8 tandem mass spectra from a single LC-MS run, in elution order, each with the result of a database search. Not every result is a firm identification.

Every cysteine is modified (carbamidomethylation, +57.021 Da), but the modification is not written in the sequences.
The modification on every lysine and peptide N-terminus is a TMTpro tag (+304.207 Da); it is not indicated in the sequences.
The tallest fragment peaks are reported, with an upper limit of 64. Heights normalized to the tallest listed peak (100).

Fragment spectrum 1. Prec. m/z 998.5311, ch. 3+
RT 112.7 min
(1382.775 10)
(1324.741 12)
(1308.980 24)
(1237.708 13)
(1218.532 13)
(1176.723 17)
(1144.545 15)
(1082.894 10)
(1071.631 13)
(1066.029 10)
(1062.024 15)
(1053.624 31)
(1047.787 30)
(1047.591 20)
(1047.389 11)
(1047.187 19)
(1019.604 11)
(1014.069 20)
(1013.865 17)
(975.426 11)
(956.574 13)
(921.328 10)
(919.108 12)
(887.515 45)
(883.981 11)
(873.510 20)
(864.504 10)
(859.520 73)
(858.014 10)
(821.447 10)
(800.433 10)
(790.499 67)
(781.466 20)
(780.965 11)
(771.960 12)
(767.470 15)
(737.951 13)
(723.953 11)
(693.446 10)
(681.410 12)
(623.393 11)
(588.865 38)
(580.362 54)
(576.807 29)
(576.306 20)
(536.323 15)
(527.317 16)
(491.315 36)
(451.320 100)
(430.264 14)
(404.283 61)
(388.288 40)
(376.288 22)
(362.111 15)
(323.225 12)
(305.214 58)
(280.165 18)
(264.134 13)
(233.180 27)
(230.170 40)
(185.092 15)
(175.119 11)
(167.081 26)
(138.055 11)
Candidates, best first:
1. VSPSKS(ph)PSLSPSPPS(ph)PLEK (0.90)
2. VSPS(ph)KSPSLSPSPPS(ph)PLEK (0.10)
Fragment ions for the first candidate: 167.08 = internal SP-H2O; 185.09 = internal SP; 305.21 = cleaved tag; 362.11 = internal PPS(ph); 376.29 = a1; 404.28 = b1; 430.26 = y5-H3PO4++; 451.32 = y1; 491.32 = b2; 527.32 = y7-H3PO4++; 576.31 = y7++; 576.81 = y7++ M+1; 580.36 = y2; 588.87 = b6-H3PO4++; 693.45 = y3; 780.97 = b10-H3PO4++; 781.47 = b10-H3PO4++ M+1; 790.50 = y4; 821.45 = b10-NH3++; 859.52 = y5-H3PO4; 956.57 = y6-H3PO4; 1053.62 = y7-H3PO4; 1176.72 = b6-H3PO4; 1237.71 = y9-H3PO4; 1324.74 = y10-H3PO4

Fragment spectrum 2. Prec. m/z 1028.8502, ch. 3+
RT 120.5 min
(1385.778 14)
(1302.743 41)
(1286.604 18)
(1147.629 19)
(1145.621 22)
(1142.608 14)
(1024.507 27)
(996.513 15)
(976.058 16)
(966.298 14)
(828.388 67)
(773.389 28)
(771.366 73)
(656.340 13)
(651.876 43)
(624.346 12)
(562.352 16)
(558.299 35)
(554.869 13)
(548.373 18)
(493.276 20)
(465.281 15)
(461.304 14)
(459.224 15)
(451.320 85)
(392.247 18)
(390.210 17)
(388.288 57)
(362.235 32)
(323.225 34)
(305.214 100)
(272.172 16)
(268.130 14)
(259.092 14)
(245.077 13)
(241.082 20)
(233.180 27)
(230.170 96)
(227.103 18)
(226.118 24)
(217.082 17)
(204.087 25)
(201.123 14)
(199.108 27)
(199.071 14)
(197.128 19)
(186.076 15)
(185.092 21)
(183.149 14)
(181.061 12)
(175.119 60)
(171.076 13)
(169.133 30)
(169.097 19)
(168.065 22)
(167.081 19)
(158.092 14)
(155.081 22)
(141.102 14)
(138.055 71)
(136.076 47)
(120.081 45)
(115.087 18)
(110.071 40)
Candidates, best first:
1. GMYDGPVFDLTTT(ph)PKGGTPAGSAR (0.85)
2. GMYDGPVFDLT(ph)TTPKGGTPAGSAR (0.05)
3. GMYDGPVFDLTT(ph)TPKGGTPAGSAR (0.05)
Fragment ions for the first candidate: 120.08 = imm F; 136.08 = imm Y; 158.09 = y1-NH3; 175.12 = y1; 226.12 = internal PAG; 305.21 = cleaved tag; 362.24 = b1; 390.21 = y4; 459.22 = internal PVFD; 465.28 = a2; 493.28 = b2; 558.30 = y6; 651.88 = y11++; 656.34 = b3; 771.37 = b4; 773.39 = y9; 828.39 = b5; 996.51 = a7; 1024.51 = b7; 1286.60 = b9; 1302.74 = y11; 1385.78 = y12-H3PO4

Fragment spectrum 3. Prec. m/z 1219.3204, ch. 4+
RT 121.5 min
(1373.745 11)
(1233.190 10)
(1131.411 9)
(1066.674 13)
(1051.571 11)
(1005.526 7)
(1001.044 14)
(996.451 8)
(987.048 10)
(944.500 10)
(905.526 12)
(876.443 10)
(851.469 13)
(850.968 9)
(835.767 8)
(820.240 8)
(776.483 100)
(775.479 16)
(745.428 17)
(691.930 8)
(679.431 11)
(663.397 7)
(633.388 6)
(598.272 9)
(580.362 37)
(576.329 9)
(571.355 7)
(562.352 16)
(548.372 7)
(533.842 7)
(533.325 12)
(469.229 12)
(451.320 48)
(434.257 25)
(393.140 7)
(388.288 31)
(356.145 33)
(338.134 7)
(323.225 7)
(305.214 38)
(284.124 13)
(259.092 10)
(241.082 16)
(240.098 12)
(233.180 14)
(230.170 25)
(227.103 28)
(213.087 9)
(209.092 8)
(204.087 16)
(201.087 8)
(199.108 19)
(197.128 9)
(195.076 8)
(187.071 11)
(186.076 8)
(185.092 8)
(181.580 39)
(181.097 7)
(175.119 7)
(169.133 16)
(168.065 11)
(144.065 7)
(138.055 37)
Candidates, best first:
1. EVTKGPAES(ph)PDEGITTTEGEGECEQT(ph)PEELEPVEK (0.65)
2. EVTKGPAES(ph)PDEGITTT(ph)EGEGECEQTPEELEPVEK (0.10)
3. EVTKGPAES(ph)PDEGITT(ph)TEGEGECEQTPEELEPVEK (0.10)
Fragment ions for the first candidate: 305.21 = cleaved tag; 338.13 = internal PEE-H2O; 356.15 = internal PEE; 434.26 = b1; 451.32 = y1; 469.23 = internal PEEL; 533.33 = b2; 533.84 = b4++; 562.35 = b5++; 580.36 = y2; 598.27 = internal PEELE; 679.43 = y3; 745.43 = b9-H3PO4++; 776.48 = y4; 851.47 = b11-H3PO4++; 905.53 = y5; 944.50 = b13-H3PO4++; 1001.04 = b14-H3PO4++; 1051.57 = b15-H3PO4++; 1066.67 = b4; 1373.75 = y9

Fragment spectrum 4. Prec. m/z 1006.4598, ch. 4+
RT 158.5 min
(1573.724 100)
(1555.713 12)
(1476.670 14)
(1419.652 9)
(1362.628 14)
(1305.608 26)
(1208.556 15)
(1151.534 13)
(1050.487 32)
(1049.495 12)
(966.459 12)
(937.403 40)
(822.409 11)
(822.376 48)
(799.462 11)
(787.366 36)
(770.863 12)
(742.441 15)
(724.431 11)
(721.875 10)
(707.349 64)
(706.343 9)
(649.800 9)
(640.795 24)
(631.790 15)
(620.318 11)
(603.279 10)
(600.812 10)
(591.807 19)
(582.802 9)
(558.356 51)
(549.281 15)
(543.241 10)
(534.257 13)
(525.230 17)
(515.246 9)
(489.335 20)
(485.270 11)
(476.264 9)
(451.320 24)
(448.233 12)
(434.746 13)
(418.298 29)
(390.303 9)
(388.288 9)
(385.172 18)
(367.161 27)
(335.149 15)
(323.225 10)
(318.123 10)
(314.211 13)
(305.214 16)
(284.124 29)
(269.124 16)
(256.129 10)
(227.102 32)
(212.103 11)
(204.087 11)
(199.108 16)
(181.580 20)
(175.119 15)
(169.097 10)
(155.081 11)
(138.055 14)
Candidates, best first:
1. LAS(ph)PSGS(ph)TSSGLEVVAPEGTSAPGGGPGTLDDSATICR (0.80)
2. LAS(ph)PSGST(ph)SSGLEVVAPEGTSAPGGGPGTLDDSATICR (0.10)
Fragment ions for the first candidate: 155.08 = internal PG; 169.10 = internal AP; 175.12 = y1; 199.11 = internal PE-CO; 212.10 = internal PGG; 227.10 = internal PE; 256.13 = internal SAP; 269.12 = internal PGGG; 284.12 = internal PEG; 305.21 = cleaved tag; 318.12 = y2-NH3; 335.15 = y2; 385.17 = internal PEGT; 390.30 = a1; 418.30 = b1; 448.23 = y3; 489.34 = b2; 543.24 = internal PEGTSA; 549.28 = y4; 558.36 = b3-H3PO4; 620.32 = y5; 707.35 = y6; 742.44 = b5-H3PO4; 787.37 = y16++; 799.46 = b6-H3PO4; 822.38 = y7; 822.41 = b5-H2O; 937.40 = y8; 966.46 = b7-H3PO4; 1050.49 = y9; 1151.53 = y10; 1208.56 = y11; 1305.61 = y12; 1362.63 = y13; 1419.65 = y14; 1476.67 = y15; 1555.71 = y16-H2O; 1573.72 = y16

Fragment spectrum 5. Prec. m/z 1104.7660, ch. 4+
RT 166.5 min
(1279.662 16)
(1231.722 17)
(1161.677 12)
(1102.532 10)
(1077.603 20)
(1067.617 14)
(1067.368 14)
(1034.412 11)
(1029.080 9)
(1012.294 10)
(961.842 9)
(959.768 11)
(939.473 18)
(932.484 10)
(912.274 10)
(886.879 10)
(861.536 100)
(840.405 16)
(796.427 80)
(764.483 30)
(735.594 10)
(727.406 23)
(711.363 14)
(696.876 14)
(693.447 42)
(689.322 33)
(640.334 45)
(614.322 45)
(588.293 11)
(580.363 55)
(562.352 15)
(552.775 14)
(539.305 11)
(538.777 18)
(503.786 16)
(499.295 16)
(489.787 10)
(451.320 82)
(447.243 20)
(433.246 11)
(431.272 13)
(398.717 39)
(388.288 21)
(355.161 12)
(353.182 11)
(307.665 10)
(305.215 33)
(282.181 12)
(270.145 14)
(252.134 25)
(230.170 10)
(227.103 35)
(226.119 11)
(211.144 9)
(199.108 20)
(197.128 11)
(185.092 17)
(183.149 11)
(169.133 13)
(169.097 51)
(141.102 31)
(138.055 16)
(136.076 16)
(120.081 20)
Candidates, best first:
1. GHDLS(ph)PLASDILTNTS(ph)GSM(ox)DEGDDYLPATTPALEK (0.25)
2. GHDLS(ph)PLASDILTNTSGS(ph)M(ox)DEGDDYLPATTPALEK (0.20)
3. GHDLS(ph)PLASDILTNT(ph)SGSM(ox)DEGDDYLPATTPALEK (0.15)
4. GHDLS(ph)PLASDILT(ph)NTSGSM(ox)DEGDDYLPATTPALEK (0.15)
Fragment ions for the first candidate: 136.08 = imm Y; 141.10 = internal PA-CO; 169.10 = internal PA; 183.15 = internal PL-CO; 199.11 = internal TP; 211.14 = internal PL; 252.13 = internal PAT-H2O; 270.15 = internal PAT; 282.18 = internal PLA; 305.22 = cleaved tag; 307.67 = b3++; 398.72 = b5-H3PO4++; 431.27 = y5++; 447.24 = b6-H3PO4++; 451.32 = y1; 499.30 = b2; 503.79 = b7-H3PO4++; 539.31 = b8-H3PO4++; 552.78 = b7++; 562.35 = y2-H2O; 580.36 = y2; 588.29 = b8++; 614.32 = b3; 640.33 = b10-H3PO4++; 689.32 = b10++; 693.45 = y3; 696.88 = b11-H3PO4++; 727.41 = b4; 764.48 = y4; 796.43 = b5-H3PO4; 861.54 = y5; 1077.60 = b8-H3PO4; 1231.72 = y9; 1279.66 = b10-H3PO4

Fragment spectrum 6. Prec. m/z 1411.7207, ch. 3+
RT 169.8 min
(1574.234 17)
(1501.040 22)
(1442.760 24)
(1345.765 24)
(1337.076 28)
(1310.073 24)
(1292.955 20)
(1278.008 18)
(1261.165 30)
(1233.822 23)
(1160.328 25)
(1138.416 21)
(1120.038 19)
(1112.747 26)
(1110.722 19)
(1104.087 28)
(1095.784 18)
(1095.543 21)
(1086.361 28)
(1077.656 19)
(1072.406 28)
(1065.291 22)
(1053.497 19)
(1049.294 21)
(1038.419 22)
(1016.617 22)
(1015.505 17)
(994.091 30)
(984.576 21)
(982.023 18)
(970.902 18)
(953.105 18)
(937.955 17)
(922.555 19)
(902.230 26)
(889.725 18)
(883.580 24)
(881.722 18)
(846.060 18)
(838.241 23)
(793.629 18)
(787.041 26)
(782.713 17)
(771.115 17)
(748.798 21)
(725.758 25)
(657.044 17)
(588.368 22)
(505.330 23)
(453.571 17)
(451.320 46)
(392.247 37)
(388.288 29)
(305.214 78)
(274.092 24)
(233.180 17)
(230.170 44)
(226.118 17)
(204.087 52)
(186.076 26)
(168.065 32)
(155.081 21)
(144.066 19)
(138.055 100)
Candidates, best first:
1. SLM(ox)S(ph)S(ph)PEDLTKDFEELKAEEVDVTK (0.45)
2. SLM(ox)SS(ph)PEDLT(ph)KDFEELKAEEVDVTK (0.05)
Fragment ions for the first candidate: 305.21 = cleaved tag; 392.25 = b1; 451.32 = y1; 505.33 = b2; 588.37 = b3-CH4SO

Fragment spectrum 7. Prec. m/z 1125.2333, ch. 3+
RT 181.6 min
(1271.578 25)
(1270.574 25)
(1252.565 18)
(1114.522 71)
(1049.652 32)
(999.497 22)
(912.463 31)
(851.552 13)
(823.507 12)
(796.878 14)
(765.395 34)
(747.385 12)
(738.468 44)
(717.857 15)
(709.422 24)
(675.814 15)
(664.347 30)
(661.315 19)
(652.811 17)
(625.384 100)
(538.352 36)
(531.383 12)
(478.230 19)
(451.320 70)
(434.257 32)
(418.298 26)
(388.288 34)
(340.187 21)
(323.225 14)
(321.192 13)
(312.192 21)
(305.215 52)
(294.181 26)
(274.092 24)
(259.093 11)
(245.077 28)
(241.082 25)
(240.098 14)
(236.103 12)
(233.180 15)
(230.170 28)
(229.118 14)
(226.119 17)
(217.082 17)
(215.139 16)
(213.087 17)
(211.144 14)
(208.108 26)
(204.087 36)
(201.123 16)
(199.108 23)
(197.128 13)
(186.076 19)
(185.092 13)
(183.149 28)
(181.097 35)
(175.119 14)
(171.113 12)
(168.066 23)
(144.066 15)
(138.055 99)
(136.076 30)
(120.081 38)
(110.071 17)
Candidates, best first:
1. ETETFSDSS(ph)PIEIIDEFPTLISSK (0.80)
2. ETETFSDS(ph)SPIEIIDEFPTLISSK (0.15)
Fragment ions for the first candidate: 120.08 = imm F; 294.18 = internal PTL-H2O; 305.22 = cleaved tag; 312.19 = internal PTL; 340.19 = internal PIE; 434.26 = b1; 451.32 = y1; 538.35 = y2; 625.38 = y3; 664.35 = b3; 738.47 = y4; 747.39 = b4-H2O; 765.40 = b4; 851.55 = y5; 912.46 = b5; 999.50 = b6; 1049.65 = y7; 1114.52 = b7; 1270.57 = b9-H3PO4; 1271.58 = b9-H3PO4 M+1

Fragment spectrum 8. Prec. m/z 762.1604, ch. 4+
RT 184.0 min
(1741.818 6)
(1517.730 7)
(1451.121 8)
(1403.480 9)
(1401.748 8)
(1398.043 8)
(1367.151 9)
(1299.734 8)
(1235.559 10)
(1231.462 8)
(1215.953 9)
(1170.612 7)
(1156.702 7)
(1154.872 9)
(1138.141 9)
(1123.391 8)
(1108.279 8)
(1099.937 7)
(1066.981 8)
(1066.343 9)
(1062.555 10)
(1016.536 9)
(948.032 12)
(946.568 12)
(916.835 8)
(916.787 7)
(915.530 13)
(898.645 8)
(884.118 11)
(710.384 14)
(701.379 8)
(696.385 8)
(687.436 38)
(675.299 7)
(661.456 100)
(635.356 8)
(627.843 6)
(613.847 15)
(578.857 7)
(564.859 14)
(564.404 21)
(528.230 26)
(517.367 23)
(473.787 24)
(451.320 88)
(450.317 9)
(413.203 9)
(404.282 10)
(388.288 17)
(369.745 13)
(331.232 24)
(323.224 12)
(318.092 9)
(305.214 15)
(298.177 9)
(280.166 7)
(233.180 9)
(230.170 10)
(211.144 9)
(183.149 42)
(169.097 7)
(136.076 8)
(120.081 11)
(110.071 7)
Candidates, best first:
1. VIST(ph)PPT(ph)PIFPISDDVGAIPIK (0.70)
2. VIS(ph)TPPT(ph)PIFPISDDVGAIPIK (0.15)
Fragment ions for the first candidate: 120.08 = imm F; 280.17 = internal PIS-H2O; 298.18 = internal PIS; 305.21 = cleaved tag; 318.09 = internal SDD; 331.23 = y3++; 404.28 = b1; 413.20 = internal PISD; 451.32 = y1; 517.37 = b2; 528.23 = internal PISDD; 564.40 = y2; 661.46 = y3; 687.44 = b4-H3PO4; 1062.56 = b7-H3PO4; 1517.73 = b10

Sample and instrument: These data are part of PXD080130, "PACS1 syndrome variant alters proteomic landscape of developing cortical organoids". The specimen is from Homo sapiens. Experimental condition: material: cortical organoids. Peptides were produced with trypsin as the protease. The instrument in this experiment was Orbitrap Fusion Lumos; ions were fragmented by HCD.